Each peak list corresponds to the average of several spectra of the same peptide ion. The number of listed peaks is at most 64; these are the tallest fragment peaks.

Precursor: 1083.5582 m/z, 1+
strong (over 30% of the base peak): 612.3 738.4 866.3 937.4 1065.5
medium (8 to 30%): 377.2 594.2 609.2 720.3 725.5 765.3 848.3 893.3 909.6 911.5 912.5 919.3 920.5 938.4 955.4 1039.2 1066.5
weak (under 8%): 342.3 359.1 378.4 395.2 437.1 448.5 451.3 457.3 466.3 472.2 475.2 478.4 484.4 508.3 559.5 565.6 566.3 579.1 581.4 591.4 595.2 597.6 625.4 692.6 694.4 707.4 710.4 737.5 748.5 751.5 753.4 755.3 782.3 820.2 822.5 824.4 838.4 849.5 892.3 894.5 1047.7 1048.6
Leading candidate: TAWIHEQAK
Estimated confidence: confident, 99%
Formula: C49H74N14O14
Protein: Universal stress protein E (uspE, P0AAC0)
Residues: 69-77
Species: Escherichia coli
Residues whose order the peaks leave open: T1-A2
Ions assigned: 594.2 = y5-H2O | 609.2 = b5 | 612.3 = y5 | 720.3 = b6-H2O | 725.5 = y6 | 738.4 = b6 | 848.3 = b7-H2O | 866.3 = b7 | 911.5 = y7 | 912.5 = y7 13C | 919.3 = b8-H2O | 937.4 = b8 | 938.4 = b8 13C | 1065.5 = parent-H2O

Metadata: The biological material was derived from Escherichia coli. Fragmentation method: CID. MS2 resolution: low (0.5 m/z tolerance).